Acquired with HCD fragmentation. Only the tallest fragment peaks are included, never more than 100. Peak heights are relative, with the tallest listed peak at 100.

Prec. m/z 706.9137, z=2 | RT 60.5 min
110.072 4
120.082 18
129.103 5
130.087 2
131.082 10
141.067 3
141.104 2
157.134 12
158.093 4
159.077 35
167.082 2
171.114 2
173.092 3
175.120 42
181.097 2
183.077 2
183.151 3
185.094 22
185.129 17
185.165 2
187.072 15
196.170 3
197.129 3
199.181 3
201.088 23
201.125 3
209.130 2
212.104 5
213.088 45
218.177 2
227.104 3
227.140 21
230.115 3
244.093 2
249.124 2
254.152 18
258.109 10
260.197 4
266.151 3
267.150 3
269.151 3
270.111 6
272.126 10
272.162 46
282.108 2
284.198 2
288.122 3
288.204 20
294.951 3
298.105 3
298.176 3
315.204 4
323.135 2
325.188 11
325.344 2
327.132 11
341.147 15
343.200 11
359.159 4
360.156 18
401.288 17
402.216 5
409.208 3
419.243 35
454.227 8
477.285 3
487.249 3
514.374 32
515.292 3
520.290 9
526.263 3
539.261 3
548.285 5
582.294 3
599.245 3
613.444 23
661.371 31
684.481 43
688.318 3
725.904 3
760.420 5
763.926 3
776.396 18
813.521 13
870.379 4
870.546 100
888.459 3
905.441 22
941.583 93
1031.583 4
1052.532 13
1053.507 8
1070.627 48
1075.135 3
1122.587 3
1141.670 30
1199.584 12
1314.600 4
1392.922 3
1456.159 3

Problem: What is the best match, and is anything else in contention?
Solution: SALAEAGEAVLLLR [secure]

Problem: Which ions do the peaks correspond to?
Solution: 175.120 y1 | 288.204 y2 | 401.288 y3 | 514.374 y4 | 613.444 y5 | 684.481 y6 | 813.521 y7 | 870.546 y8 | 941.583 y9 | 1070.627 y10 | 1141.670 y11 | 159.077 b2 | 272.162 b3 | 343.200 b4 | 158.093 y1-NH3 | 141.067 b2-H2O | 254.152 b3-H2O | 325.188 b4-H2O | 454.227 b5-H2O | 582.294 b7-H2O | 131.082 a2 | 315.204 a4 | 157.134 internal-AL-CO | 171.114 internal-AV | 173.092 internal-AE-CO | 183.077 internal-AE-H2O | 185.129 internal-AL | 187.072 internal-GE | 201.088 internal-AE | 258.109 internal-EAG | 272.126 internal-AEA | 284.198 internal-AVL

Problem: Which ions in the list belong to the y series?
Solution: y1, y2, y3, y4, y5, y6, y7, y8, y9, y10 and y11.

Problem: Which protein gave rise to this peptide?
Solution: Uncharacterized protein KIAA2013 (KIAA2013, Q8IYS2), residues 132 to 145.

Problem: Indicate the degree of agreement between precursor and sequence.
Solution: The error is +6.6 ppm relative to the theoretical m/z of 706.9090.